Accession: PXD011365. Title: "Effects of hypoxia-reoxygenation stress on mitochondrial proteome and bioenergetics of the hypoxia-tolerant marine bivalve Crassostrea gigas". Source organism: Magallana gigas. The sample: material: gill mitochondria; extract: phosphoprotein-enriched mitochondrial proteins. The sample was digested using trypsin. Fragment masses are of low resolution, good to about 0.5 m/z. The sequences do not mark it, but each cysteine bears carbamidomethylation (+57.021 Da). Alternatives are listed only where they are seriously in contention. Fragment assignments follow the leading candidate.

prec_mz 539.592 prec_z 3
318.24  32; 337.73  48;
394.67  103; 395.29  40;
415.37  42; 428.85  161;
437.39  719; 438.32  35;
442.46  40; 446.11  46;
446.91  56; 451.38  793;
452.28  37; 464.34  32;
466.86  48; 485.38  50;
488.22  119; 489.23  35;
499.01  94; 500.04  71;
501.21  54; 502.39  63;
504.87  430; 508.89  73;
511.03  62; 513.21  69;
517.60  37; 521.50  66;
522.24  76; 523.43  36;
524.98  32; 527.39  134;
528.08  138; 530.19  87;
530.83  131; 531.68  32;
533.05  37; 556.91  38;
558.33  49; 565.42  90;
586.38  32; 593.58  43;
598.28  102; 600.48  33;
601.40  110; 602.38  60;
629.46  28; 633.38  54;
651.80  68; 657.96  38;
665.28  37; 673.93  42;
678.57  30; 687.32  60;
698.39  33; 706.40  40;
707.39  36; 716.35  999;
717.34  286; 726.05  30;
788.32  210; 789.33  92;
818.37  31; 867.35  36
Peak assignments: 488.22: y4 | 601.40: y5 +L | 716.35: y6 +D | 527.39: b4 | 788.32: b6 +M(ox)N | 394.67: b6²⁺ | 451.38: b7²⁺ +I | 565.42: b9²⁺ +DL | 489.23: y4+i | 717.34: y6+i | 789.33: b6+i
Peptide call: HFLEM(ox)NIDLPEDK
Confidence in the match: 0.99
Formula: C71H109N17O24S
Observed mass: 1615.754 Da